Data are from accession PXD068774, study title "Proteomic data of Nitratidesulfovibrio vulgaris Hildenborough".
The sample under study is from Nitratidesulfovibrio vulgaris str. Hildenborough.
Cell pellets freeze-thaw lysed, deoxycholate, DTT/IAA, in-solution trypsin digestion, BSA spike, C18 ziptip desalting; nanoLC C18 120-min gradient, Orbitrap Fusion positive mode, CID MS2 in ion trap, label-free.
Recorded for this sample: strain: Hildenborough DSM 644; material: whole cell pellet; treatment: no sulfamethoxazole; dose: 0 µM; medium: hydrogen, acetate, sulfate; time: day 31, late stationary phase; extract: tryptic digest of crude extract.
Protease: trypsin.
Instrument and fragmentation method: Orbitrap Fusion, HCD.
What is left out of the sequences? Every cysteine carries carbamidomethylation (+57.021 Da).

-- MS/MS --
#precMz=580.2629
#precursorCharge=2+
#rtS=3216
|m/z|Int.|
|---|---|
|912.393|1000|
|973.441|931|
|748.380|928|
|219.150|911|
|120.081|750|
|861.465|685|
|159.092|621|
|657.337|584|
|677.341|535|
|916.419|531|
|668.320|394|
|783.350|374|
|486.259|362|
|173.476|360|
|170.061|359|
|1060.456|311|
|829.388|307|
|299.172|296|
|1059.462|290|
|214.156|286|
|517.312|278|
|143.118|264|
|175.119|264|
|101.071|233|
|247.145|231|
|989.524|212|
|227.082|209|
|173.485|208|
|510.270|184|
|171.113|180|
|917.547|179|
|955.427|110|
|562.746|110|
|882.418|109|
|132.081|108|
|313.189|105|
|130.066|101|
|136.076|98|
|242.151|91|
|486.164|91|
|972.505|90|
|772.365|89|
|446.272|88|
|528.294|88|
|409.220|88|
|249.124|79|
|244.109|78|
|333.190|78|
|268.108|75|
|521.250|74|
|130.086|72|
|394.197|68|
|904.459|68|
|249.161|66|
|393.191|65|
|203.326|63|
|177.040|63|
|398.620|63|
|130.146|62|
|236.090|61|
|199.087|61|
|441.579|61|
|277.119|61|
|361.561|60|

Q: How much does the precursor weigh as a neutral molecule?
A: 1158.511 Da, calculated as (m/z − 1.00728) × 2.

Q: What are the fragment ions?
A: 175.119 = y(1) +R | 409.220 = y(3) +YA | 510.270 = y(4) +T | 657.337 = y(5) +F | 772.365 = y(6) +D | 829.388 = y(7) +G | 916.419 = y(8) +S | 973.441 = y(9) +G | 244.109 = b(2) +WG | 955.427 = y(9)-H2O | 120.081 = imm F | 136.076 = imm Y | 159.092 = imm W

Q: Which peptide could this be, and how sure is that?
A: WGSGDFTYAR
P(correct): 99%